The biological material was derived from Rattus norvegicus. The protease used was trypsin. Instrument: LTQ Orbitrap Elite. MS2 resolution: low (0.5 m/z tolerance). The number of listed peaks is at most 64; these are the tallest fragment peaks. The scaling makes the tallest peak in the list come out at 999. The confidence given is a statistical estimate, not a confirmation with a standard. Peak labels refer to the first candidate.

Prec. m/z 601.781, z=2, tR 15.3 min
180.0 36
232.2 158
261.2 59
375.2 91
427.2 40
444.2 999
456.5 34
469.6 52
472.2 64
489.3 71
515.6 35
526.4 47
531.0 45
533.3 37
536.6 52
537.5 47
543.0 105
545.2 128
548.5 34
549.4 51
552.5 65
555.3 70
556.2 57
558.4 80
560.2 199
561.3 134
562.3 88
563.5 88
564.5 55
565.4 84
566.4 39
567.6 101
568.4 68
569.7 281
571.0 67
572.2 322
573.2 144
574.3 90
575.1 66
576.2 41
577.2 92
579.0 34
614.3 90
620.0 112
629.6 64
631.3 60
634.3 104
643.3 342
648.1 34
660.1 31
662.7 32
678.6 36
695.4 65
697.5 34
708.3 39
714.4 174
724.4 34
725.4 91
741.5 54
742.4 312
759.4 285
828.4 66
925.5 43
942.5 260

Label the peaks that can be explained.
232.2 y2, 444.2 y4, 572.2 y5, 643.3 y6, 714.4 y7, 942.5 y9, 545.2 y10++, 261.2 b2, 375.2 b3, 489.3 b4, 560.2 b5, 631.3 b6, 759.4 b7, 427.2 y4-NH3, 555.3 y5-NH3, 925.5 y9-NH3, 472.2 b4-NH3, 614.3 b6-NH3, 742.4 b7-NH3, 573.2 y5 13C

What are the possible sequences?
#1 IM[Oxidation]NNAAQPDGR	very high

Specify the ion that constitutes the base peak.
Assignment for m/z 444.2: y4, i.e. the last 4 residues (PDGR), charge 1+.

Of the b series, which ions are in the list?
b2, b3, b4, b5, b6 and b7.

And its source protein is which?
C-type lectin domain containing 16A (Clec16a, A0A8I5ZW56), residues 544 to 554.